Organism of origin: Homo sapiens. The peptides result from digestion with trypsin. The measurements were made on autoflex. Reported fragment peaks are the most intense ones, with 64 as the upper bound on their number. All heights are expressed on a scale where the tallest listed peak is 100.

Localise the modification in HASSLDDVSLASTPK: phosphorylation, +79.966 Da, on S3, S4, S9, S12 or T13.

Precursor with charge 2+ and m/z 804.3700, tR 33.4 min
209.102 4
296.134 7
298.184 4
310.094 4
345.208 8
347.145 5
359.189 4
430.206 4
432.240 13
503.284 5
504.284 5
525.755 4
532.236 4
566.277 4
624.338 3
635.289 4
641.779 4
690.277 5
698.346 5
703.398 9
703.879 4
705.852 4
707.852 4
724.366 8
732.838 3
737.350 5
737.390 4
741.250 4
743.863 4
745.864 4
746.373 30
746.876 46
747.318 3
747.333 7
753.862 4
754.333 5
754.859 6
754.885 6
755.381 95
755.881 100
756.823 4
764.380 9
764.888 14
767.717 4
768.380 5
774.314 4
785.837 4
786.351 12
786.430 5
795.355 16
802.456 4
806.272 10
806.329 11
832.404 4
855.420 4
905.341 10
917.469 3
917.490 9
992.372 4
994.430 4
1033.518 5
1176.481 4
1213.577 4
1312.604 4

The signal assigned to b3 at 296.134 and y12 at 1312.604 is compatible with S4 and not with S3. Supporting ion data: b7 at 806.272, b8 at 905.341 and y9 at 917.490. Fit: S4, not S9. Localization to S4 is in line with y4 at 432.240, b7 at 806.272 and b8 at 905.341; localization to S12 is not. The modified site is S4, giving HASS(+79.97)LDDVSLASTPK.

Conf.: 0.95
Assigned peaks: 755.881: precursor-H3PO4++ isotope, 755.381: precursor-H3PO4++, 795.355: precursor-H2O++, 432.240: y4, 806.272: b7, 905.341: b8, 917.490: y9, 703.398: y7, 345.208: y3, 296.134: b3, 503.284: y5, 1176.481: b11, 802.456: y8, 209.102: b2, 992.372: b9, 359.189: int(SLAS), 1312.604: y12